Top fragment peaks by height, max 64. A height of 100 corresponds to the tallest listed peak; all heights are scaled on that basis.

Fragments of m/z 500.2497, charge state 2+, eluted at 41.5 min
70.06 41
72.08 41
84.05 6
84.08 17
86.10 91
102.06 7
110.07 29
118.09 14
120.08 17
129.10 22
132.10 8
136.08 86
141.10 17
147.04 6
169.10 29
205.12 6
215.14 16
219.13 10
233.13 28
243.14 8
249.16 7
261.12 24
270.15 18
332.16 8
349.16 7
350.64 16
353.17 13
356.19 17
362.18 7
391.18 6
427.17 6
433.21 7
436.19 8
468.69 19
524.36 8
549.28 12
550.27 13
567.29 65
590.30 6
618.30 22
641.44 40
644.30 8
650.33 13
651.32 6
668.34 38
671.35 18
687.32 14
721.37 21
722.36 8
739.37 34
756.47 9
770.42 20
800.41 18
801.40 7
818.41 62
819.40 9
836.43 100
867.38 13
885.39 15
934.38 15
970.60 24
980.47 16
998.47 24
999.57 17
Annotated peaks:
- y1, 132.10
- y2, 219.13
- y3, 356.19
- y5, 567.29
- y6, 668.34
- y7, 739.37
- y8, 836.43
- b2, 261.12
- b3, 332.16
- b4, 433.21
- b6, 644.30
- b7++, 391.18
- y5-H2O, 549.28
- y5-NH3, 550.27
- y6-H2O, 650.33
- y6-NH3, 651.32
- y7-H2O, 721.37
- y8-H2O, 818.41
- y8-NH3, 819.40
- a2, 233.13
- internal PA-CO, 141.10
- internal PA, 169.10
- internal PAT, 270.15
- internal PNH, 349.16
- internal PNHS, 436.19
- internal PATPNH, 618.30
- immonium L/I, 86.10
- immonium H, 110.07
- immonium Y, 136.08
ID: YPATPNHSL
Match confidence: almost certain, 99%
Alternative assignments: none found
Mods: none
Molecular formula: C45H66N12O14
Calculated monoisotopic mass: 998.4821 Da
Matched intensity: 60%
From protein: Actin-binding protein WASF3 (WASF3, Q9UPY6)
Protein's organism: Homo sapiens
Neutral mass: 998.485 Da

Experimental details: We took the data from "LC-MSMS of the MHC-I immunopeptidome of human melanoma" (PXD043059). The sample analysed here came from Homo sapiens. Conditions of this sample: extract: MHC class I immunoprecipitated peptides. Sample preparation did not include digestion with a protease. The mass spectrometer was orbitrap.